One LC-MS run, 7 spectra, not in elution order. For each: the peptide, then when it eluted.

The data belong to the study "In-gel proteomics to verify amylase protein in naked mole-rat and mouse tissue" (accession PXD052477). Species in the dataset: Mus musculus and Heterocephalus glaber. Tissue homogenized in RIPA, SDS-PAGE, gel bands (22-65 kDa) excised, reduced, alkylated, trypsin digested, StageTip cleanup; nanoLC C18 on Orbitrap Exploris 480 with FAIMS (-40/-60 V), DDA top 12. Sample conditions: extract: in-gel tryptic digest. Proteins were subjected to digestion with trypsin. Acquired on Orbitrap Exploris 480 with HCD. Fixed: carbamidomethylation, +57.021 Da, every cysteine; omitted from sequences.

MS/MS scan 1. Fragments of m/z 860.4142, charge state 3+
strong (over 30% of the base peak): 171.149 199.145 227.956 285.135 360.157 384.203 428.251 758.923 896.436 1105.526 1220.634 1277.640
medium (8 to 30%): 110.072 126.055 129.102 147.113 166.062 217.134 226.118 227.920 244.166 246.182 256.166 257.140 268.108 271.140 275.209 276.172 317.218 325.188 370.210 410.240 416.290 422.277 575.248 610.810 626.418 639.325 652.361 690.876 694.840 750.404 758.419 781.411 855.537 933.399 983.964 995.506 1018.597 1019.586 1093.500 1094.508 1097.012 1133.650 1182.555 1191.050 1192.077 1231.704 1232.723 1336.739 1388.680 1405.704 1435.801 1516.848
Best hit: VVGNPFDSQTEQGPQVDETQ[+0.9840]FKK - 95%
Ions assigned: 147.113 y1, 275.209 y2, 422.277 y3, 781.411 y6, 896.436 y7, 995.506 y8, 610.810 y10 2+, 1277.640 y11, 639.325 y11 2+, 1405.704 y12, 1105.526 y19 2+, 1191.050 y21 2+, 199.145 b2, 256.166 b3, 370.210 b4, 129.102 y1-H2O, 1388.680 y12-NH3, 694.840 y12-NH3 2+, 1097.012 y19-NH3 2+, 171.149 a2, 226.118 int PQ, 271.140 int VGN, 276.172 int FK, 325.188 int PQV, 360.157 int PFD, 575.248 int PFDSQ
RT: 38.5 min

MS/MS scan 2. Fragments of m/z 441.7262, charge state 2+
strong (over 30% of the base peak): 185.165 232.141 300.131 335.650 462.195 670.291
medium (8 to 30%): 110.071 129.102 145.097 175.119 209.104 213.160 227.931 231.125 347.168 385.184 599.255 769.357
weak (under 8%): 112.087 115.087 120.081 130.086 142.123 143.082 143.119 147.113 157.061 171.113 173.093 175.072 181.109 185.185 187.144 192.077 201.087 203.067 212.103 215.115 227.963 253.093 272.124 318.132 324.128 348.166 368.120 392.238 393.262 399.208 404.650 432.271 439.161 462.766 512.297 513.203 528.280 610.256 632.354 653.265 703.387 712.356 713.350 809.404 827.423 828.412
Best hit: IVAHDDGR - 99%
Ions assigned: 175.119 y1, 232.141 y2, 347.168 y3, 462.195 y4, 599.255 y5, 300.131 y5 2+, 670.291 y6, 335.650 y6 2+, 769.357 y7, 385.184 y7 2+, 213.160 b2, 215.115 y2-NH3, 653.265 y6-NH3, 185.165 a2, 143.119 int VA-CO, 171.113 int VA, 181.109 int AH-CO, 209.104 int AH, 253.093 int HD, 368.120 int HDD, 439.161 int AHDD, 110.071 imm(H), 112.087 imm(R-NH3)
RT: 31.1 min

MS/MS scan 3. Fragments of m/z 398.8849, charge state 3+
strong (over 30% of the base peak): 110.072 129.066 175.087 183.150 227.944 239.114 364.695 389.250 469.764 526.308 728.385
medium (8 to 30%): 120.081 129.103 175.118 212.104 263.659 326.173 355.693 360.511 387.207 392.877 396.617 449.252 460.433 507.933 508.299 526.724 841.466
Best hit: QQPIW[+15.9949]HTLR - 90%
Ions assigned: 175.118 y1, 389.250 y3, 526.308 y4, 263.659 y4 2+, 728.385 y5, 364.695 y5 2+, 841.466 y6, 469.764 y7 2+, 508.299 y4-H2O, 355.693 y5-H2O 2+, 239.114 b2-H2O, 449.252 b4-H2O, 392.877 precursor-H2O 3+, 110.072 imm(H)
RT: 29.1 min

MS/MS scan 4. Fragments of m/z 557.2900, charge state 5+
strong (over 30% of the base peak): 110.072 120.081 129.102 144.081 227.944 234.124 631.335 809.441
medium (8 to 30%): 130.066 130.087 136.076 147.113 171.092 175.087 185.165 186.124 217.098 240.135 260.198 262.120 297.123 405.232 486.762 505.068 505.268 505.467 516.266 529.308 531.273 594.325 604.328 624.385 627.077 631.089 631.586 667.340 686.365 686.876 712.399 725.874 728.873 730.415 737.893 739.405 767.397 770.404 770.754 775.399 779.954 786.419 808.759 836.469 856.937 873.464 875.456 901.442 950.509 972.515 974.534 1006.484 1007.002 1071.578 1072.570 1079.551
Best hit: NFPDLDRIVYVNEKEGGPN[+0.9840]NHLLK - 90% / NFPDLDRIVYVNEKEGGPNN[+0.9840]HLLK - 10%
The doubt is over which residue is modified.
Ions assigned for the first candidate: 147.113 y1, 260.198 y2, 624.385 y5, 739.405 y6, 836.469 y7, 950.509 y9, 1079.551 y10, 604.328 y11 2+, 725.874 y13 2+, 775.399 y14 2+, 856.937 y15 2+, 808.759 y21 3+, 505.068 y22 5+, 262.120 b2, 129.102 y1-H2O, 130.087 y1-NH3, 531.273 y10-H2O 2+, 234.124 a2, 110.072 imm(H), 120.081 imm(F), 136.076 imm(Y), 505.268 y22 5+ M+1, 505.467 y22 5+ M+2
RT: 43.8 min

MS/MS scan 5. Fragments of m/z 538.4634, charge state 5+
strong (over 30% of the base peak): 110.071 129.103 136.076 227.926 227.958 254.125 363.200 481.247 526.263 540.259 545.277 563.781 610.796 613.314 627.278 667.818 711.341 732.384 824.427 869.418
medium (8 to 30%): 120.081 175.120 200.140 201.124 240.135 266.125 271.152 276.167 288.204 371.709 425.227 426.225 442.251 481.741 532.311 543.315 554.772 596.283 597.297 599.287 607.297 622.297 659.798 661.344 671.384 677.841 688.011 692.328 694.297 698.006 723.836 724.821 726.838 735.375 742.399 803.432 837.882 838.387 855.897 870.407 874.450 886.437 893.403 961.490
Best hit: NRPGN[+0.9840]SLEKEVENMGAHLNAYSTR - 98%
Ions assigned: 175.120 y1, 276.167 y2, 363.200 y3, 526.263 y4, 597.297 y5, 711.341 y6, 824.427 y7, 961.490 y8, 481.247 y8 2+, 545.277 y10 2+, 610.796 y11 2+, 667.818 y12 2+, 607.297 y16 3+, 688.011 y18 3+, 271.152 b2, 425.227 b4, 540.259 b5, 627.278 b6, 869.418 b8, 563.781 b10 2+, 613.314 b11 2+, 677.841 b12 2+, 622.297 b17 3+, 698.006 b19 3+, 837.882 y15-NH3 2+, 254.125 b2-NH3, 554.772 b10-H2O 2+, 855.897 b16-NH3 2+, 599.287 a6, 201.124 int SL, 266.125 int GAH, 110.071 imm(H), 136.076 imm(Y), 838.387 y15-NH3 2+ M+1
RT: 41.7 min

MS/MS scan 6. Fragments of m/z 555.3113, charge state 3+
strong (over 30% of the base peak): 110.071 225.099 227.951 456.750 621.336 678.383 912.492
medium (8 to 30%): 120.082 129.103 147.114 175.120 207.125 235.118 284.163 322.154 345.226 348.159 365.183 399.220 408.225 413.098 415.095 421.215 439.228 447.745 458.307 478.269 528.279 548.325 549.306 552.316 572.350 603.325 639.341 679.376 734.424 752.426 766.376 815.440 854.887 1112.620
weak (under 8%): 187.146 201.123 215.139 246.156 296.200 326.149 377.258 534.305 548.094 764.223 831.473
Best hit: HSTLISIPHSLLW[+31.9898]K - 90%
Ions assigned: 147.114 y1, 365.183 y2, 478.269 y3, 678.383 y5, 815.440 y6, 408.225 y6 2+, 912.492 y7, 456.750 y7 2+, 1112.620 y9, 225.099 b2, 326.149 b3, 439.228 b4, 552.316 b5, 639.341 b6, 752.426 b7, 129.103 y1-H2O, 348.159 y2-NH3, 399.220 y6-H2O 2+, 447.745 y7-H2O 2+, 421.215 b4-H2O, 534.305 b5-H2O, 621.336 b6-H2O, 734.424 b7-H2O, 831.473 b8-H2O, 528.279 b10-H2O 2+, 549.306 precursor-H2O 3+, 187.146 int TL-CO, 201.123 int IS, 207.125 int PH-CO, 215.139 int TL, 235.118 int PH, 322.154 int PHS, 110.071 imm(H)
RT: 43.9 min

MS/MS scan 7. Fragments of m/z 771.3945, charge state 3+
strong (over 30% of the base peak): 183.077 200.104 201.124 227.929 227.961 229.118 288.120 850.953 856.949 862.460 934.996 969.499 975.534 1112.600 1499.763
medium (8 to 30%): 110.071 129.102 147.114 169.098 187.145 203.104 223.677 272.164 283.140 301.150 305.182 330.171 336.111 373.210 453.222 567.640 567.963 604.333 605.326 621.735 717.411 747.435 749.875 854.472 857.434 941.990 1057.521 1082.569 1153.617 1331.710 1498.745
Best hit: AQTEGITISEEALN[+0.9840]HLGEIGTK - 99%
Ions assigned: 147.114 y1, 305.182 y3, 604.333 y6, 717.411 y7, 854.472 y8, 969.499 y9, 1082.569 y10, 1153.617 y11, 1498.745 y14, 749.875 y14 2+, 856.949 y16 2+, 941.990 y18 2+, 200.104 b2, 301.150 b3, 129.102 y1-H2O, 201.124 y4-NH3 2+, 183.077 b2-NH3, 283.140 b3-H2O, 288.120 int TEG, 110.071 imm(H)
RT: 46.5 min